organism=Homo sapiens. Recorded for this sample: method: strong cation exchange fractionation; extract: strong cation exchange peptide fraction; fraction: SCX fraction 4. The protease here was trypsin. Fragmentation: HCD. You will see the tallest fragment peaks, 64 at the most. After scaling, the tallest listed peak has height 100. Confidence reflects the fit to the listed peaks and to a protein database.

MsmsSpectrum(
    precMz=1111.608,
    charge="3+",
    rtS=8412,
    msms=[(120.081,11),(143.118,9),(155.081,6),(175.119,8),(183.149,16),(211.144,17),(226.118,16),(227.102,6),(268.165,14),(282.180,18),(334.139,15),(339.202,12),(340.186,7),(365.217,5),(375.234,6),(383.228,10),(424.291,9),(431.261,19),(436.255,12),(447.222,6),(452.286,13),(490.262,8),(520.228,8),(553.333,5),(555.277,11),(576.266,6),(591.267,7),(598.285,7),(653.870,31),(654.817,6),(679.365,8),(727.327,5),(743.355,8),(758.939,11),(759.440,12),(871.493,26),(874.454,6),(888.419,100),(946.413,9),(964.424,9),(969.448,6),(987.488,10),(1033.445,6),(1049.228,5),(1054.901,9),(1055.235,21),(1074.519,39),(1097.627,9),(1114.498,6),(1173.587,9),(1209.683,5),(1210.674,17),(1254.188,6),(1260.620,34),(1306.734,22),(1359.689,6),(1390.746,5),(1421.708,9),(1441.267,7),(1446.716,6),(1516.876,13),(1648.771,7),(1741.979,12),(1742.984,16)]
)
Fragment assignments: 431.261 -> y4; 1209.683 -> y11; 1306.734 -> y12 +P; 653.870 -> y12^2+; 1516.876 -> y14 +PL; 758.939 -> y14^2+; 1741.979 -> y17 +PGA; 871.493 -> y17^2+; 1097.627 -> y21^2+; 1210.674 -> y23^2+ +PE; 1254.188 -> y24^2+ +S; 1390.746 -> y27^2+ +GDT; 1441.267 -> y28^2+ +T; 1054.901 -> y31^3+ +PLA; 268.165 -> b3 +GIP; 452.286 -> b5 +LA; 553.333 -> b6 +T; 143.118 -> a2; 424.291 -> a5; 226.118 -> int PGA; 282.180 -> int PLA; 339.202 -> int LPGA; 340.186 -> int PEL; 383.228 -> int PLAT; 436.255 -> int PGAPL; 555.277 -> int PLATGD; 679.365 -> int PEPELL; 759.440 -> y14^2+ 13C; 1055.235 -> y31^3+ 13C; 1742.984 -> y17 13C
Proposed sequence: GIPLATGDTSPEPELLPGAPLPPPKEVIN(deam)GNIK
ID confidence: 0.90
Modified residues: deamidation on N29 | Monoisotopic mass: 3331.7915 Da | Intensity explained: 48% | Cleavages seen: 12 of 32 | Protein's organism: Homo sapiens | Order not fixed by the main ion series: G1-I2, L4-A5, G7-T9, P11-E12, P13-L16, P17-A19, P20-L21, P23-N29, G30-K33